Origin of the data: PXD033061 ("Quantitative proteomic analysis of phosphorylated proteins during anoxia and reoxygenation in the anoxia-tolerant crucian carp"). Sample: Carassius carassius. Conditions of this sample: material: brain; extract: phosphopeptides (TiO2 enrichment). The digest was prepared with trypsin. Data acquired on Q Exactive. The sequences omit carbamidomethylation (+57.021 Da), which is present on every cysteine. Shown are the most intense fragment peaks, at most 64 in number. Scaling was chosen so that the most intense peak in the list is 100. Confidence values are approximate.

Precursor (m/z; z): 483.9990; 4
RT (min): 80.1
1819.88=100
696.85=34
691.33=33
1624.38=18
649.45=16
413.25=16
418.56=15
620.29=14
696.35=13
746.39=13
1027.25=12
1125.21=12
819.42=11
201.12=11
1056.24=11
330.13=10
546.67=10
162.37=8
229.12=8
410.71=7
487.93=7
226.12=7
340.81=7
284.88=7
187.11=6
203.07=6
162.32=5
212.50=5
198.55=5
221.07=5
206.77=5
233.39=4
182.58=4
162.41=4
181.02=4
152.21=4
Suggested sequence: IDDVVKDLTDKASEAADK, probable
Modifications: none
Formula: C81H137N21O33
Calculated monoisotopic mass: 1931.9688 Da
Intensity explained: 44%
Backbone bonds with an ion: 6 of 17
Protein match: Receptor expression-enhancing protein (LOC113109540, A0A6P6Q649)
Fragment ions:
a2	201.12
b2	229.12
int DDV	330.13
y6	620.29
y7	691.33
y13++	696.35
y8	819.42
y17	1819.88